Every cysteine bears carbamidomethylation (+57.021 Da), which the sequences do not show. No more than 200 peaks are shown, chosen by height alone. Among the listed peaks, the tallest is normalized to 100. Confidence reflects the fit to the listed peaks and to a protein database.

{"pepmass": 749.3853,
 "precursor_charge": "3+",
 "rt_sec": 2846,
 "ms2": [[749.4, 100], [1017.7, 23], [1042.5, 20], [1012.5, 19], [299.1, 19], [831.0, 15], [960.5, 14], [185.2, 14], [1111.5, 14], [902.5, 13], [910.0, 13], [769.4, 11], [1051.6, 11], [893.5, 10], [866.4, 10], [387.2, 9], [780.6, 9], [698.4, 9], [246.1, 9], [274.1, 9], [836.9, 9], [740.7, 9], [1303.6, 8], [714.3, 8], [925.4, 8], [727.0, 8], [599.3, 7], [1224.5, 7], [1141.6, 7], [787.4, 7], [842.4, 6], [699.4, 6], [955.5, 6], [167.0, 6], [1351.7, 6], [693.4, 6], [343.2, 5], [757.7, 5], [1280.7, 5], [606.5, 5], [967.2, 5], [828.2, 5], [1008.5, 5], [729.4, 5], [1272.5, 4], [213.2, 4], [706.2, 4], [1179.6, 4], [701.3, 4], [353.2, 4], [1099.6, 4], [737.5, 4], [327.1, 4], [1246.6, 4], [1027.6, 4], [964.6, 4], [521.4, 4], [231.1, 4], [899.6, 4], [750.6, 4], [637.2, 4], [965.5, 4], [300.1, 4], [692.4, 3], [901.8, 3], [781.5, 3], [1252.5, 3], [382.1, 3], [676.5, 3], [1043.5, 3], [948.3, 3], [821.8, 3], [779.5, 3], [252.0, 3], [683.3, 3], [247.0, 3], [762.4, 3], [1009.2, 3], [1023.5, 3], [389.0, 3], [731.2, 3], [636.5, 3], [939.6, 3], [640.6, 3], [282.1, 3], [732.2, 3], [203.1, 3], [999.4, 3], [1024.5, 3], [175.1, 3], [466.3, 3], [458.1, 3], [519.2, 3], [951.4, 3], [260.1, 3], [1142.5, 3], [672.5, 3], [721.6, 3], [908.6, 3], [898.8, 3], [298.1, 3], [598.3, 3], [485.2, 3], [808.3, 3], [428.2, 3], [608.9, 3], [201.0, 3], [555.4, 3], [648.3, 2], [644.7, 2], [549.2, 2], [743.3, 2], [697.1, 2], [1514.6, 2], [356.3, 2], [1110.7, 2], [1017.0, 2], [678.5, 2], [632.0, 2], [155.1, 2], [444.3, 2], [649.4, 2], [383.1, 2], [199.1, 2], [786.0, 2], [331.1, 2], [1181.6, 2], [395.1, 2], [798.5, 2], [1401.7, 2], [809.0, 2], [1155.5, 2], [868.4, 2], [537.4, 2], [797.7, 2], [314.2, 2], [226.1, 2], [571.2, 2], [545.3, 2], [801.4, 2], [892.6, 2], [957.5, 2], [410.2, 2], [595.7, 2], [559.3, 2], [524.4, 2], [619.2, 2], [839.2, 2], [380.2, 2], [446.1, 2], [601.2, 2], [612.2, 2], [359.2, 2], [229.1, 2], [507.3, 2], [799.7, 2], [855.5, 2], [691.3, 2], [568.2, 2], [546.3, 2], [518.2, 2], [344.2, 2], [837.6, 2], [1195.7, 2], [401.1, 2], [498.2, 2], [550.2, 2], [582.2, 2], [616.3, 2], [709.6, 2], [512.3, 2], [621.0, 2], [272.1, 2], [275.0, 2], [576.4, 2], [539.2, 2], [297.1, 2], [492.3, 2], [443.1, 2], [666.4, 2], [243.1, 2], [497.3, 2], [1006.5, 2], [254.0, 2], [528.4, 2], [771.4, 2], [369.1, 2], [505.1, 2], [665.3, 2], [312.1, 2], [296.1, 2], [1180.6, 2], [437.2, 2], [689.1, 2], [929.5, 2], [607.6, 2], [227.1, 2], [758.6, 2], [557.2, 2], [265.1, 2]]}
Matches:
  LVTEMGTYATQSALSSSR(+10.01)PTK(+8.01), probability 0.99
Modified residues: a heavy SILAC label on R18 and a heavy SILAC label on K21
Molecular formula: C82[13C]12H158N20[15N]6O34S
Precursor error: -1.7 ppm
Intensity explained: 18%
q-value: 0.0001
Protein match: Coatomer subunit beta (COPB1, P53618)
Precursor neutral mass: 2245.134 Da
Order not fixed by the main ion series: L1-V2, G6-Y8, S17-R18, P19-T20
Peak assignments: y19^2 1017.7, a2 185.2, y17^2 902.5, y10 1051.6, y8 893.5, y7 780.6, y16^2 836.9, b7-18 714.3, y13 1351.7, y6 693.4, y12 1280.7, y5 606.5, y18^2 967.2, b2 213.2, y11 1179.6, y3 353.2, y9 964.6, y7 isotope 781.5, b11^2 598.3, y1 155.1, b3 314.2, b11 1195.7, b4 443.1, b3-18 296.1, y11 isotope 1180.6, y5 isotope 607.6

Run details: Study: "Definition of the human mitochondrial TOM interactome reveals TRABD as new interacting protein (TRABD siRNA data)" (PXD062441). This sample is of Homo sapiens origin. The study maps the human mitochondrial TOM complex interactome and identifies TRABD as a new interactor. In this dataset, HEK293 cells were treated with TRABD siRNA or non-targeting siRNA, SILAC labelled, and lysates were mixed to measure the effect of TRABD knockdown on the cellular proteome, in four biological replicates with a label switch. The digest was prepared with trypsin. Which instrument and fragmentation? Orbitrap Ascend and HCD. MS2 resolution: low (0.5 m/z tolerance).